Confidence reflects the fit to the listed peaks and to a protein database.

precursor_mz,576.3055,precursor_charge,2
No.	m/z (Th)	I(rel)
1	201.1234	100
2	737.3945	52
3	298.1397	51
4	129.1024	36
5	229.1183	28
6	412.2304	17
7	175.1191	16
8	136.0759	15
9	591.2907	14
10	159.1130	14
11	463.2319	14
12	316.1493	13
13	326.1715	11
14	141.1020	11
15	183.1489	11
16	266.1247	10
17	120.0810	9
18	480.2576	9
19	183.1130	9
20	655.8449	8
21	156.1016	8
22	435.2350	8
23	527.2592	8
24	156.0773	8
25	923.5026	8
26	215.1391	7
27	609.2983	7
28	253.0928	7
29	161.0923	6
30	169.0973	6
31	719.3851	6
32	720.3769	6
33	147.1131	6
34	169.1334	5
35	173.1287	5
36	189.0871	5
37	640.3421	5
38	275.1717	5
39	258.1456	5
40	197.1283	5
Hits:
1. DISVPLDHQK [near certain]
Elemental formula: C50H82N14O17 | Theoretical neutral mass: 1150.5982 Da | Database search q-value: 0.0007 | Observed mass: 1150.596 Da
Fragment ions: a(2) (201.12), y(6) (737.39), b(3)-H2O (298.14), y(1)-H2O (129.10), b(2) (229.12), y(3) (412.23), internal PLDHQ (591.29), internal PLDH (463.23), b(3) (316.15), internal PLD (326.17), internal HQ (266.12), y(4) (527.26), y(8) (923.50), internal DH (253.09), y(6)-H2O (719.39), y(1) (147.11), internal VP-CO (169.13), y(5) (640.34), y(2) (275.17), y(2)-NH3 (258.15), internal VP (197.13)

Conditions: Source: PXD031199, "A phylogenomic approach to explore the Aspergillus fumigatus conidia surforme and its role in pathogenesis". Experimental condition: material: conidial surface peptides (trypsin shaving); medium: potato dextrose agar. Enzymatic digestion was performed using trypsin. Run on Q Exactive HF.